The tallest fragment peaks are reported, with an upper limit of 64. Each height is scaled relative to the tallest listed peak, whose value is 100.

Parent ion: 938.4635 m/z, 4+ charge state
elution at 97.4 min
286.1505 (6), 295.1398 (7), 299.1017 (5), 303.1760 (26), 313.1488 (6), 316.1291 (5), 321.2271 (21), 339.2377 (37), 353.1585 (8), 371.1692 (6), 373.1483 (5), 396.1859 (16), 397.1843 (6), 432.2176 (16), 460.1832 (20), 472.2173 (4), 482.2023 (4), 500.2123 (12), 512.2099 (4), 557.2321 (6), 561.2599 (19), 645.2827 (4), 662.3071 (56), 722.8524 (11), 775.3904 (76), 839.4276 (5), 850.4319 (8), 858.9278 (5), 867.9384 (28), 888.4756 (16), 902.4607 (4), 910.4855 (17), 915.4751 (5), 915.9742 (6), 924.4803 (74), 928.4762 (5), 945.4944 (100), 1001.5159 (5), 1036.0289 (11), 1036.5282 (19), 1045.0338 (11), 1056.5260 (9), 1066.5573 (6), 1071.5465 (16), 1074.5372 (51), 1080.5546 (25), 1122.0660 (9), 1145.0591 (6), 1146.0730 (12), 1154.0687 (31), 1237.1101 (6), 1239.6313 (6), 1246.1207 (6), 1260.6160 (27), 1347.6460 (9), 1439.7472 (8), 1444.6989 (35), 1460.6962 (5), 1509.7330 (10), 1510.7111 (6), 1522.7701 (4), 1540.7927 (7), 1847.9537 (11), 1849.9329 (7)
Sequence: KPIPGQNDLFETVTHGLPGSAM(+15.99)PSWEGILTEEQR - 99%
Modifications: oxidation on M22
Monoisotopic mass: 3749.8359 Da
Bond coverage: 22 of 33
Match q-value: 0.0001
From protein: Putative Nitrite oxidoreductase, cytochrome c containing membrane subunit (NITMOv2_3640, A0A0K2GHE3)
Protein positions: 112-145
Observed mass: 3749.825 Da
Explained peaks:
286.1505 (6) <y2-NH3+>, 295.1398 (7) <?>, 299.1017 (5) <?>, 303.1760 (26) <y2+>, 313.1488 (6) <int PGSA>, 316.1291 (5) <int WE>, 321.2271 (21) <b3-H2O+>, 339.2377 (37) <b3+>, 353.1585 (8) <int PSW-H2O>, 371.1692 (6) <int PSW>, 373.1483 (5) <int WEG>, 396.1859 (16) <?>, 397.1843 (6) <int PGQN>, 432.2176 (16) <y3+>, 460.1832 (20) <int SWEG>, 472.2173 (4) <?>, 482.2023 (4) <?>, 500.2123 (12) <int PSWE>, 512.2099 (4) <int PGQND>, 557.2321 (6) <int PSWEG>, 561.2599 (19) <y4+>, 645.2827 (4) <y5-NH3+>, 662.3071 (56) <y5+>, 722.8524 (11) <y12++>, 775.3904 (76) <y6+>, 839.4276 (5) <b15++>, 850.4319 (8) <b8+>, 858.9278 (5) <b16-H2O++>, 867.9384 (28) <b16++>, 888.4756 (16) <y7+>, 902.4607 (4) <?>, 910.4855 (17) <?>, 915.4751 (5) <b17-H2O++>, 915.9742 (6) <b17-NH3++>, 924.4803 (74) <b17++>, 928.4762 (5) <y8-NH3+>, 945.4944 (100) <y8+>, 1001.5159 (5) <b19++>, 1036.0289 (11) <b20-H2O++>, 1036.5282 (19) <b20-NH3++>, 1045.0338 (11) <b20++>, 1056.5260 (9) <y9-H2O+>, 1066.5573 (6) <?>, 1071.5465 (16) <b21-H2O++>, 1074.5372 (51) <y9+>, 1080.5546 (25) <b21++>, 1122.0660 (9) <?>, 1145.0591 (6) <b22-H2O++>, 1146.0730 (12) <?>, 1154.0687 (31) <b22++>, 1237.1101 (6) <b24-H2O++>, 1239.6313 (6) <b11+>, 1246.1207 (6) <b24++>, 1260.6160 (27) <y10+>, 1347.6460 (9) <y11+>, 1439.7472 (8) <b13+>, 1444.6989 (35) <y12+>, 1460.6962 (5) <?>, 1509.7330 (10) <?>, 1510.7111 (6) <?>, 1522.7701 (4) <b14-H2O+>, 1540.7927 (7) <b14+>, 1847.9537 (11) <b17+>, 1849.9329 (7) <?>

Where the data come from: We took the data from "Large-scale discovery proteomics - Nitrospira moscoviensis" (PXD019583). Sample source (organism): Nitrospira moscoviensis. The sample: run type: fraction series; strain: M-1; genome: NZ_CP011801.1; material: cells; medium: NOB mineral salts medium with nitrite; setting: membrane bioreactor, steady state; extract: soluble protein fraction, high pH reversed-phase fractionated; fraction: high pH fraction 7. Proteolytic enzyme: trypsin. Instrument = Q Exactive.